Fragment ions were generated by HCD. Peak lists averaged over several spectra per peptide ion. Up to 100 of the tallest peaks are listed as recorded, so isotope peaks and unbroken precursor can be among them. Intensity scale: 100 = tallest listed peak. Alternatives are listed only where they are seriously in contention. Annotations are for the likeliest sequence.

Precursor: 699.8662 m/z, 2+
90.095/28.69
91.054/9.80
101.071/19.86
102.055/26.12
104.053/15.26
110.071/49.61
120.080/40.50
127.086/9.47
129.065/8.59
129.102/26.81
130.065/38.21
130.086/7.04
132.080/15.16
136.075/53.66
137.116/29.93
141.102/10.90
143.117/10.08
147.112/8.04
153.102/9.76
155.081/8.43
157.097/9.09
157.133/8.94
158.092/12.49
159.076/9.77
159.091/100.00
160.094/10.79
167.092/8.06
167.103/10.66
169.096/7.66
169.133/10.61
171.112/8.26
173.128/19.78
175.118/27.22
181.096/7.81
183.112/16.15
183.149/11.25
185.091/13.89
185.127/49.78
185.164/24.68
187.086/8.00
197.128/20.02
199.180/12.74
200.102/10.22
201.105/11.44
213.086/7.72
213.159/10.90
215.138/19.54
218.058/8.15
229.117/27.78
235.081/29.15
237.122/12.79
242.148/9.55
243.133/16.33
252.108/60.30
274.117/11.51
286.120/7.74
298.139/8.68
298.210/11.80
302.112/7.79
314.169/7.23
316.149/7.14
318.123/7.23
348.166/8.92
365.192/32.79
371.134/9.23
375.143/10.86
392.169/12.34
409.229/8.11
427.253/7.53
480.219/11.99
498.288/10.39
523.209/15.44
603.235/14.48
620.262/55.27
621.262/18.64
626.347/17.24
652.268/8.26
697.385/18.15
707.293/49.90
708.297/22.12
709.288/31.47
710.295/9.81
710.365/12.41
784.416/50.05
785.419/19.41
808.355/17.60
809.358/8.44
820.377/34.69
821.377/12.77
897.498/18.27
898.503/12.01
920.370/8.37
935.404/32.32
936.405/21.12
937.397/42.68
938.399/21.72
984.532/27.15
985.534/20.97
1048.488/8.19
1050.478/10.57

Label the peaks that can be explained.
101.07: imm(Q)
102.06: imm(E)
159.09: imm(W)
160.09: imm(W) 13C
185.13: y1
229.12: b2
314.17: y2
427.25: y3
626.35: y5
697.39: y6
784.42: y7
785.42: y7 13C
897.50: y8
898.50: y8 13C
984.53: y9
985.53: y9 13C

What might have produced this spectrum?
* IDWSLSAAQLER[+10.0083]: 99%